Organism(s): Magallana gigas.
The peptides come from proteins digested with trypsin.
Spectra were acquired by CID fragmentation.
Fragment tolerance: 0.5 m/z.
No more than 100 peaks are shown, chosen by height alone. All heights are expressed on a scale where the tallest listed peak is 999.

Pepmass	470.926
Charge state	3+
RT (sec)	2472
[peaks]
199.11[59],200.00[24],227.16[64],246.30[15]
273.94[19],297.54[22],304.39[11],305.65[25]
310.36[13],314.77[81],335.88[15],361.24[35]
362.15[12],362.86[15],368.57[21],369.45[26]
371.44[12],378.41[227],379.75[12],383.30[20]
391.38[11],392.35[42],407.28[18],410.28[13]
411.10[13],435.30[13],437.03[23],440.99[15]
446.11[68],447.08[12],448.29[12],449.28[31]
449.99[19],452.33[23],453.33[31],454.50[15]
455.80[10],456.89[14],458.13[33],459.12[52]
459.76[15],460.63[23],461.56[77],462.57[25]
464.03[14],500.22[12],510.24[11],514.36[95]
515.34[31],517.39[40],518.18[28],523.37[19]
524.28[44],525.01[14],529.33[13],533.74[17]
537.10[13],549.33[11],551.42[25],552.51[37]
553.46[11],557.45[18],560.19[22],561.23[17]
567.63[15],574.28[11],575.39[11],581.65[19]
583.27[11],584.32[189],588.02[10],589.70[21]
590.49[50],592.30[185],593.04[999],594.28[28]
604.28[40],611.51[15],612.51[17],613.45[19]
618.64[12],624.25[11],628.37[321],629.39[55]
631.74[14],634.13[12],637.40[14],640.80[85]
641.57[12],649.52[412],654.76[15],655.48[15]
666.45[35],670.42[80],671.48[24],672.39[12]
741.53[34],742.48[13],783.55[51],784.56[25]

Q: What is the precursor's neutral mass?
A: Take the m/z, subtract 1.00728, multiply what remains by 3, and you get 1409.756 Da.

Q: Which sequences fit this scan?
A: ILKEEGINGFYK
Confidence: 99%

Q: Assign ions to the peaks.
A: 514.36 = y4; 628.37 = y5; 314.77 = y5(2+); 741.53 = y6; 593.04 = y10(2+); 649.52 = y11(2+); 227.16 = b2; 670.42 = b6; 783.55 = b7; 392.35 = b7(2+); 449.28 = b8(2+); 551.42 = b10(2+); 640.80 = y11-NH3(2+) or y11-H2O(2+); 515.34 = y4 isotope; 629.39 = y5 isotope; 671.48 = b6 isotope; 742.48 = y6 isotope; 784.56 = b7 isotope

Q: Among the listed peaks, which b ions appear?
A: b2, b6, b7, b8 and b10.

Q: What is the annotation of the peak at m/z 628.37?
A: m/z: 628.37 | Ion: y5 | Description: the last 5 residues (NGFYK), charge 1+

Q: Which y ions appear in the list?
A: y4, y5, y6, y10 and y11.

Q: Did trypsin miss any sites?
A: Count: 1. Location: after K3.